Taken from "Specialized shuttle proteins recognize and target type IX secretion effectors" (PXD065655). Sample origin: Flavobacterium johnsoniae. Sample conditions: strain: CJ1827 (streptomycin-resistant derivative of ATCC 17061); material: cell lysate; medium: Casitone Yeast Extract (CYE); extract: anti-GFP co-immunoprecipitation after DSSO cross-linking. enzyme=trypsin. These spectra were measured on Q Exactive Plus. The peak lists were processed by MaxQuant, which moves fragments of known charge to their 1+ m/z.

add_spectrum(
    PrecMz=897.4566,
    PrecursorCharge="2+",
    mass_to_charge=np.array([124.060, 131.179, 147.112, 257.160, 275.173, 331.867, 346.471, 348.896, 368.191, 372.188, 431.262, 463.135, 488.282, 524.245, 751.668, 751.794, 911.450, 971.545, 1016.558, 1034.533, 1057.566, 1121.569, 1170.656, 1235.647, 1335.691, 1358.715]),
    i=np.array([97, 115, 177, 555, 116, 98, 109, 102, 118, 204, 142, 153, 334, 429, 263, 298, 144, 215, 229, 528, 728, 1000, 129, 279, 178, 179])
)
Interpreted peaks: 147.112 -> y_1, 275.173 -> y_2, 431.262 -> y_4, 488.282 -> y_5, 1034.533 -> y_10, 1121.569 -> y_11, 1335.691 -> y_13, 372.188 -> b_5, 257.160 -> y_2-H2O, 1057.566 -> y_11-CH4SO
Assignment: GGGLSSTISGTQM[Oxidation]LGGVQK 0.90
PTMs: oxidation on M13; Elemental formula: C73H128N22O28S; Monoisotopic mass: 1792.8989 Da; Error: -0.1 ppm; Explained intensity: 57%; Cleavages seen: 8 of 18; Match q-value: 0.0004; Neutral mass: 1792.899 Da; Stretches of unproven order: G1-S5, T7-I8, G10-L14, G16-V17